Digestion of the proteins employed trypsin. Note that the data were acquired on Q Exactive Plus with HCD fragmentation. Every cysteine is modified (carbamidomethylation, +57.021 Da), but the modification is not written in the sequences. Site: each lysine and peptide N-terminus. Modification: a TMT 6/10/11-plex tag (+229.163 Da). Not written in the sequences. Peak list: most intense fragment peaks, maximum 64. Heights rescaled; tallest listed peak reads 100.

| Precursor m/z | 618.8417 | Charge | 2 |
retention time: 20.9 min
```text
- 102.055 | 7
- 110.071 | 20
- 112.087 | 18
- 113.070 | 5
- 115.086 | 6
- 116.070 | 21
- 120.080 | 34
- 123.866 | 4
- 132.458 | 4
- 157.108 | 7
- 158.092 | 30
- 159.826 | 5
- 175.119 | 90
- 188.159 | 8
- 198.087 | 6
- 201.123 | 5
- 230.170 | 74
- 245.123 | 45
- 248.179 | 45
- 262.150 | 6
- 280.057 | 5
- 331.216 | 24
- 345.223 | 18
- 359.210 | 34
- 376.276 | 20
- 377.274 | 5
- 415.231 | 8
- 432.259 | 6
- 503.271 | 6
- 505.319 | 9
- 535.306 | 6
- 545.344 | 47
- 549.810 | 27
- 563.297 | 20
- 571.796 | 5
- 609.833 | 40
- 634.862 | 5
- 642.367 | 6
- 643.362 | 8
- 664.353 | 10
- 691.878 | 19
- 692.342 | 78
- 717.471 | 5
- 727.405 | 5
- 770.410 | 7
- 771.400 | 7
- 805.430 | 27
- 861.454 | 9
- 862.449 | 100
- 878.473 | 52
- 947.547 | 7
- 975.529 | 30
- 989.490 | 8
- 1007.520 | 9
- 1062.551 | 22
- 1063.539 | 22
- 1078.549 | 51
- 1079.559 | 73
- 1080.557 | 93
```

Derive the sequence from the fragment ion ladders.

Since the precursor at m/z 618.8417 has charge 2+, its neutral mass is 1235.669 Da.

y-ion series, C-terminus onward, starting at 19.018 (water plus a proton):
y1 175.119: +156.101 = R
y2 262.150: +87.031 = S
y4 432.259: +170.109 = perhaps A + V, or G + L/I (order unknown)
y5 545.344: +113.085 = L/I
y ion 878.473: +333.129 = perhaps F + W, or M(+15.99) + W (order unknown)
Subtract the last y ion from the whole peptide (MH+): 358.20 = E with the terminal +229.16

From the N-terminus, the b series, with one proton (1.007) as its origin:
b1 359.210: +358.203 = E with the terminal +229.16
b3 563.297: +204.087 = perhaps F + G (order unknown)
b4 692.342: +129.045 = E
b5 805.430: +113.088 = L/I
b6 862.449: +57.019 = G
b7 975.529: +113.080 = L/I
b8 1062.551: +87.022 = S
From: last b ion; to: whole peptide (MH+ - H2O); difference: 156.11 = R

What the steps support is E[204.087 Da]ELGLSR; they leave the rest open. L is written for L/I.

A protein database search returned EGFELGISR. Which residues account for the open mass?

204.087: GF, 204.090 by calculation
Its calculated mass is 1235.671 Da, and the precursor gives 1235.669.

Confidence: very strong
Assigned peaks: 102.06 is imm(E), 112.09 is imm(R-17), 120.08 is imm(F), 157.11 is y1-18, 158.09 is y1-17, 175.12 is y1, 201.12 is int. IS, 230.17 is tag ion, 245.12 is y2-17, 262.15 is y2, 331.22 is a1, 359.21 is b1, 415.23 is y4-17, 432.26 is y4, 535.31 is a3, 545.34 is y5, 563.30 is b3, 609.83 is prec-18^2, 692.34 is b4, 805.43 is b5, 861.45 is y8-17, 862.45 is b6, 878.47 is y8, 975.53 is b7, 1062.55 is b8